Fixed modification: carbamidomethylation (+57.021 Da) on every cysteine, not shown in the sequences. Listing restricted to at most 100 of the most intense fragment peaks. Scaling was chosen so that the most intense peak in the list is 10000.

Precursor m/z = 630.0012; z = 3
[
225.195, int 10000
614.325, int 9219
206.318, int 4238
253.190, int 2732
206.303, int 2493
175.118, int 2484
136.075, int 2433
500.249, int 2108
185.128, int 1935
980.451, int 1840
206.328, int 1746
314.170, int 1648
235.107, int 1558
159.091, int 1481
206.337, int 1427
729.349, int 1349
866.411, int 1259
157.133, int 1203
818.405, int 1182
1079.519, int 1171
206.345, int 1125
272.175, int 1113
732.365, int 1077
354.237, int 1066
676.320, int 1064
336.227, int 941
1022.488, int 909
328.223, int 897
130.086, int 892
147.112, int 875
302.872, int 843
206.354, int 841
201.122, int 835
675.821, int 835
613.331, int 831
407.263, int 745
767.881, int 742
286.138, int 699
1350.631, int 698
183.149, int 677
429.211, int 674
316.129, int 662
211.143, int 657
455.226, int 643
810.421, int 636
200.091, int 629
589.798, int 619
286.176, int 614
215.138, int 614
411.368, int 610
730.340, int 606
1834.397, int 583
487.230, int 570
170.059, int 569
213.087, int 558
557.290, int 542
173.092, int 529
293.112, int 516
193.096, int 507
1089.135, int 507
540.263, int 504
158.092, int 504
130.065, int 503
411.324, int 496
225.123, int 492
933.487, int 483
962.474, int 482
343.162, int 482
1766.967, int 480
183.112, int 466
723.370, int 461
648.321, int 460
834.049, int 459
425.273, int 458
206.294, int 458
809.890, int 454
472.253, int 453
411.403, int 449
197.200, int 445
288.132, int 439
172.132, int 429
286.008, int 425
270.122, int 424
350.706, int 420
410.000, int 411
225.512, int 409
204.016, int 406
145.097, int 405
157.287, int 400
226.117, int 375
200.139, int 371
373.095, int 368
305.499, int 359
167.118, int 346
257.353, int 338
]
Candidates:
#1 [Delta:H(2)C(2)]-LITAIGDVVNHDPAVGDR - likely
Measured neutral mass: 1886.982 Da
Fragment assignments: {"175.118": "y1", "614.325": "y6", "729.349": "y7", "866.411": "y8", "980.451": "y9", "1079.519": "y10", "540.263": "y10²⁺", "589.798": "y11²⁺", "1350.631": "y13", "675.821": "y13²⁺", "732.365": "y14²⁺", "767.881": "y15²⁺", "818.405": "y16²⁺", "253.190": "b2", "354.237": "b3", "425.273": "b4", "158.092": "y1-NH3", "429.211": "y4-NH3", "500.249": "y5-NH3", "809.890": "y16-NH3²⁺", "336.227": "b3-H2O", "407.263": "b4-H2O", "225.195": "a2", "145.097": "int TA-CO", "157.133": "int AI-CO", "173.092": "int TA", "185.128": "int AI", "213.087": "int DP", "215.138": "int IT", "286.138": "int IGD", "286.176": "int ITA", "314.170": "int DVV", "343.162": "int AVGD", "676.320": "y13²⁺ M+1"}

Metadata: Taxonomy: Mus musculus. Proteins were proteolysed with trypsin. Setup: Q Exactive, HCD.